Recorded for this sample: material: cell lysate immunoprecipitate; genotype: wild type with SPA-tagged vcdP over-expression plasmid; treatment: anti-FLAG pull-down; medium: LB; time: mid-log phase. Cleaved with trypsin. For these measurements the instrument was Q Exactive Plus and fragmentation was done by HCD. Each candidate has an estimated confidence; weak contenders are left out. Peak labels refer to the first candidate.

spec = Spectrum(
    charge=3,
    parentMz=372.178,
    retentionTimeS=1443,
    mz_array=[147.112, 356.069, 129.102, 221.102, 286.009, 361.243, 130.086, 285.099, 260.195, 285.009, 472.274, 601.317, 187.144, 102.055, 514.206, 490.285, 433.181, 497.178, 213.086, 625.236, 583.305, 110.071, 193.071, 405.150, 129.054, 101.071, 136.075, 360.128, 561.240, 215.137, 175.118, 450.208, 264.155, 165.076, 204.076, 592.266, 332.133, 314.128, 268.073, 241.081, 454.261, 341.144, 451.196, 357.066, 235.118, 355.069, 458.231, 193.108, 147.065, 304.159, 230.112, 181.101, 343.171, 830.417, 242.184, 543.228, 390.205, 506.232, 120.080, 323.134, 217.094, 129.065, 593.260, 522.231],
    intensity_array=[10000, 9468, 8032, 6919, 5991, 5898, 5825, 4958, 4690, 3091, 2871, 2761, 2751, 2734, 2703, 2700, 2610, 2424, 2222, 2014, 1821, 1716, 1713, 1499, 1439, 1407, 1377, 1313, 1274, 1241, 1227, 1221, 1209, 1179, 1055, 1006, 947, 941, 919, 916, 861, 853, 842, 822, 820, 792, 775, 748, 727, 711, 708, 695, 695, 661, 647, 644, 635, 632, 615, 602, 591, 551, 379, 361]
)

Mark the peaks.
147.11 y1, 129.10 y1-H2O, 221.10 b2-CH4SO, 361.24 y3, 130.09 y1-NH3, 285.10 b2, 260.20 y2, 472.27 y4-H2O, 601.32 y5-NH3, 102.06 E immonium, 490.29 y4, 433.18 b4-CH4SO, 497.18 b4, 625.24 b5, 110.07 H immonium, 101.07 Q immonium, 561.24 b5-CH4SO, 341.14 int PDQ, 830.42 y7, 242.18 y2-H2O

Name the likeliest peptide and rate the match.
M[+15.9949]HPDQETLK, 99%

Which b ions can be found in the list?
b2, b4 and b5.

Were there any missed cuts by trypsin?
Count: 0.

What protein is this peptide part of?
Ubiquinone/menaquinone biosynthesis C-methyltransferase UbiE (ubiE, Q9KVQ6), residues 223 to 231.